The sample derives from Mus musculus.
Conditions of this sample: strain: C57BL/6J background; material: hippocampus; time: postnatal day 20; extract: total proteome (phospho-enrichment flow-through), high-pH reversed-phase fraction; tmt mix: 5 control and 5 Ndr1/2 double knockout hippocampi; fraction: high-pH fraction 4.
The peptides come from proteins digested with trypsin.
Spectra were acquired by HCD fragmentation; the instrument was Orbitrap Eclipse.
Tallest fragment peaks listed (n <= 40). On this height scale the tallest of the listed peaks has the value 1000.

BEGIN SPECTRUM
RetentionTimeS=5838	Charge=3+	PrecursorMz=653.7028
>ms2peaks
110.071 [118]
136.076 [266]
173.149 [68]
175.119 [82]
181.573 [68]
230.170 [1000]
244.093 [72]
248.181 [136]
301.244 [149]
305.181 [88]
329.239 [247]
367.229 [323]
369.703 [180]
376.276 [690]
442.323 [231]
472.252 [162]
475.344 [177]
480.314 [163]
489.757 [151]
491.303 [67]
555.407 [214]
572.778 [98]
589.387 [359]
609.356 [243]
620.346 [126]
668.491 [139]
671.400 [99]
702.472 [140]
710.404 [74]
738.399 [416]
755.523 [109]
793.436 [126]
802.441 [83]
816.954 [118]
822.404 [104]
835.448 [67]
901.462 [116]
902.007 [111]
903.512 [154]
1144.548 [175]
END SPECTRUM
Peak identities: Imm-H = 110.07; Imm-Y = 136.08; intact tag = 230.17; internal QD = 244.09; b3++ = 305.18; b1+ = 367.23; b4++ = 369.70; y1+ = 376.28; y2+ = 475.34; b2+ = 480.31; b7++ = 572.78; y3+ = 589.39; b3+ = 609.36; y4+ = 702.47; a4+ = 710.40; b4+ = 738.40; b5+ = 901.46; b7+ = 1144.55
Best candidate: [+229.1629]-HLQ[+0.9840]EYQDLLNVK[+229.1629]
How sure: 99%
Could also be: none
Monoisotopic mass: 1958.0879 Da; Precursor mass error: -0.7 ppm; Protein match: Glial fibrillary acidic protein (Gfap, P03995); Residues: 342-353; Protein's organism: Mus musculus; Measured neutral mass: 1958.087 Da; Residues the ladder does not order: Q6-D7